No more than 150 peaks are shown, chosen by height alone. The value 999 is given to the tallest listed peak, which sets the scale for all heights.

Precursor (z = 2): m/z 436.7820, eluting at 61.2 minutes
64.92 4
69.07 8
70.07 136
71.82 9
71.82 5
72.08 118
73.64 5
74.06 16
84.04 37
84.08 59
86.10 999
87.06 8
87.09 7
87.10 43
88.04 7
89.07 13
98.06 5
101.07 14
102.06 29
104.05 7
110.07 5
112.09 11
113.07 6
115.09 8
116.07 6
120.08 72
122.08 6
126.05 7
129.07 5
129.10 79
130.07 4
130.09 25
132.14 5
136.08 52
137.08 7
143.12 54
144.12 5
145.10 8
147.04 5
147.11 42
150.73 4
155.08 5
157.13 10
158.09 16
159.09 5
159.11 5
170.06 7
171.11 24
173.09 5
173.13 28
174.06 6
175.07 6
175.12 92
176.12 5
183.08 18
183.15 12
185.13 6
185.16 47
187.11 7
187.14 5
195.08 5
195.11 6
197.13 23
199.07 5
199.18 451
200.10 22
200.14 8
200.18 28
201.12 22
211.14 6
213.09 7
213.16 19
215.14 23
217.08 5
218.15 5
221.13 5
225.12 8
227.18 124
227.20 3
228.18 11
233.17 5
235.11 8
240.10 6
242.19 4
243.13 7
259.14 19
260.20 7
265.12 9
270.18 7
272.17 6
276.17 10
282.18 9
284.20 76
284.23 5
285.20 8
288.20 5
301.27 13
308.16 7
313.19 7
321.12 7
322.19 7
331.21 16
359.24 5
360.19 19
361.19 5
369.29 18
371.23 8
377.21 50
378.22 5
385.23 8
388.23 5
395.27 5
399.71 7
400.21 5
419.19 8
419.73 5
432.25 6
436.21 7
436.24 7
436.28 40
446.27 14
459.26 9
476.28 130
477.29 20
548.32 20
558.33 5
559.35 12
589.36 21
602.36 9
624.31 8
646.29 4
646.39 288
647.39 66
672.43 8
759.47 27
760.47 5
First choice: LLGIVTTR 0.99
Modified residues: none | Elemental formula: C39H73N11O11 | Theoretical neutral mass: 871.5491 Da | Protein: Inosine-5'-monophosphate dehydrogenase (PANT1444_LOCUS21979, A0A7S0I6D9)
Annotation: imm V 72.08, imm T 74.06, imm L/I 86.10, imm L/I isotope 87.10, imm R-NH3 112.09, LG-CO internal 143.12, LG-CO internal isotope 144.12, y1-NH3 158.09, LG internal 171.11, VT-CO internal 173.13, y1 175.12, y1 isotope 176.12, IV-CO internal 185.16, a2 199.18, a2 isotope 200.18, VT internal 201.12, IV internal 213.16, b2 227.18, b2 isotope 228.18, y2-NH3 259.14, GIV internal 270.18, y2 276.17, b3 284.20, b3 isotope 285.20, y3-NH3 360.19, y3-NH3 isotope 361.19, y7-H2O^2+ 371.23, y3 377.21, y3 isotope 378.22, y4 476.28, y4 isotope 477.29, y5 589.36, y6 646.39, y6 isotope 647.39, y7 759.47, y7 isotope 760.47

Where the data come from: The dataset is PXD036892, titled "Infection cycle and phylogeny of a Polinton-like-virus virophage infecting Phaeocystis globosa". Experimental condition: method: Q Exactive HF. Digested with trypsin. The spectra were recorded with HCD fragmentation.